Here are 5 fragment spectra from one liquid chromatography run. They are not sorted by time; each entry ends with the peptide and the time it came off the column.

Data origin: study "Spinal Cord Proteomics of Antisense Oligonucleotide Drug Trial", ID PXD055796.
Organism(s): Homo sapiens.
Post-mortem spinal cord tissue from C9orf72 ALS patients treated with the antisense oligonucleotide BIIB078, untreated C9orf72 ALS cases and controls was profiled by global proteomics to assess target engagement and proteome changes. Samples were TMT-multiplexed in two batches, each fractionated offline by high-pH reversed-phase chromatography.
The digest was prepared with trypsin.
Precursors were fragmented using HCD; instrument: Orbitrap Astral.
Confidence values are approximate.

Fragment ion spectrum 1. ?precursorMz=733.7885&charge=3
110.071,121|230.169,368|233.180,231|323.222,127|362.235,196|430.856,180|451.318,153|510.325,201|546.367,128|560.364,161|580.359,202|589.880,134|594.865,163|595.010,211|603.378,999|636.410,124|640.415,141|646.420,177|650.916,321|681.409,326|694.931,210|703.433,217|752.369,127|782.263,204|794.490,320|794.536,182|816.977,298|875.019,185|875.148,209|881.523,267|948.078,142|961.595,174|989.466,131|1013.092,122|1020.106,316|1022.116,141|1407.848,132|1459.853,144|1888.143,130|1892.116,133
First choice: [+304.2071]-GK[+304.2071]PQVSISITEK[+304.2071] - near certain, 99%
Fragment matches:
603.378 → b6^2+
681.409 → y3
650.916 → b7-H2O^2+
794.490 → y4
881.523 → y5
703.433 → b8^2+
580.359 → y2
510.325 → b4^2+
362.235 → b1
875.019 → b11^2+
794.536 → b2
594.865 → b6-NH3^2+
451.318 → y1
Elution time: 6.3 minutes

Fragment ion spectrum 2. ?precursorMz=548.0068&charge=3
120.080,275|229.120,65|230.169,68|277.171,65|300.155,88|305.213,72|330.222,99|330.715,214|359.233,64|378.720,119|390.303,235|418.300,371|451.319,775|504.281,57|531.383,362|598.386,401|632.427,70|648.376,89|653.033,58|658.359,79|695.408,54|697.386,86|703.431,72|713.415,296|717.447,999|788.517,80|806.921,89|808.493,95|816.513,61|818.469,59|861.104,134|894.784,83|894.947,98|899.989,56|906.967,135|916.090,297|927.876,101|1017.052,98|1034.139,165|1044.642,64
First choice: [+304.2071]-LIEGVLDFK[+304.2071] - near certain, 99%
Fragment matches:
717.447 → b4
451.319 → y1
598.386 → y2
418.300 → b1
531.383 → b2
713.415 → y3
120.080 → imm. F
390.303 → a1
808.493 → y4-H2O
300.155 → internal IEG
788.517 → a5
305.213 → intact tag
632.427 → a3
229.120 → internal LD
1044.642 → b7
816.513 → b5
695.408 → y3-H2O
Elution time: 13.8 minutes

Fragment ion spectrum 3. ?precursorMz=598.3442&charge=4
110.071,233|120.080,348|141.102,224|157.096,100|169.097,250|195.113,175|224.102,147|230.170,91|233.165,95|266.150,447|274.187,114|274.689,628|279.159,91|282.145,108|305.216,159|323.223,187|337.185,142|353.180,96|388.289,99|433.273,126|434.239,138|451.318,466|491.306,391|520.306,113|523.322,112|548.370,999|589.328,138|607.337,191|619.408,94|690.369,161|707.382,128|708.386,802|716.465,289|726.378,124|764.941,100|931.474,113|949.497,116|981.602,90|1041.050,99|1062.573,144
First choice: [+304.2071]-QSSTPGSLFLSPPAPAPK[+304.2071] - near certain, 99%
Fragment matches:
548.370 → y2
708.386 → b4
274.689 → y2^2+
451.318 → y1
266.150 → internal PPA
491.306 → y7^2+
120.080 → imm. F
716.465 → y4
169.097 → internal PA
141.102 → internal PA-CO
607.337 → b3
195.113 → internal PP
690.369 → b4-H2O
305.216 → intact tag
1062.573 → b8
337.185 → internal PAPA
434.239 → internal PPAPA
589.328 → b3-H2O
433.273 → b1
949.497 → b7
931.474 → b7-H2O
520.306 → b2
282.145 → internal SPP
353.180 → internal SPPA
619.408 → y3
981.602 → y7
Elution time: 10.0 minutes

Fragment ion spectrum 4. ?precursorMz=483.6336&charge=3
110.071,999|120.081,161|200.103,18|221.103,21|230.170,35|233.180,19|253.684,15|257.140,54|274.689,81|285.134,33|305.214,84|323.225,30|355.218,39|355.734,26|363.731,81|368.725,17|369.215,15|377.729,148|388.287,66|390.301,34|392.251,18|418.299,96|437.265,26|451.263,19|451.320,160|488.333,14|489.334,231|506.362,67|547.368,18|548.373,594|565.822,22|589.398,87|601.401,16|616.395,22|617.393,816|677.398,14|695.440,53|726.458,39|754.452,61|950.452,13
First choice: [+304.2071]-LAQHFPK[+304.2071] - near certain, 99%
Fragment matches:
110.071 → imm. H
617.393 → b3
548.373 → y2
489.334 → b2
120.081 → imm. F
451.320 → y1
377.729 → b4^2+
418.299 → b1
589.398 → a3
305.214 → intact tag
274.689 → y2^2+
754.452 → b4
257.140 → internal HF-CO
695.440 → y3
726.458 → a4
390.301 → a1
285.134 → internal HF
451.263 → b5^2+
200.103 → internal AQ
368.725 → b4-H2O^2+
369.215 → b4-NH3^2+
Elution time: 3.7 minutes

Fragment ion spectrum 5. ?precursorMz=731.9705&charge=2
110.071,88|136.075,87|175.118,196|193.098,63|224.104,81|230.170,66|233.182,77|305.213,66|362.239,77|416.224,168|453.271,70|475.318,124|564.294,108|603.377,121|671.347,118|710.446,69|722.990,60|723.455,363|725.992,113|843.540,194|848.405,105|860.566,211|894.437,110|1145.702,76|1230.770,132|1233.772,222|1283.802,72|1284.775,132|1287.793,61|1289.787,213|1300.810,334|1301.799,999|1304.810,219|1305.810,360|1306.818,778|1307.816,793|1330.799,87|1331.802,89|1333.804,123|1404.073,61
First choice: [+304.2071]-GLQPK[+304.2071]GVR - very likely, 95%
Fragment matches:
723.455 → p-NH3^2+
860.566 → y5
175.118 → y1
843.540 → y5-NH3
475.318 → b2
603.377 → b3
362.239 → b1
305.213 → intact tag
Elution time: 1.9 minutes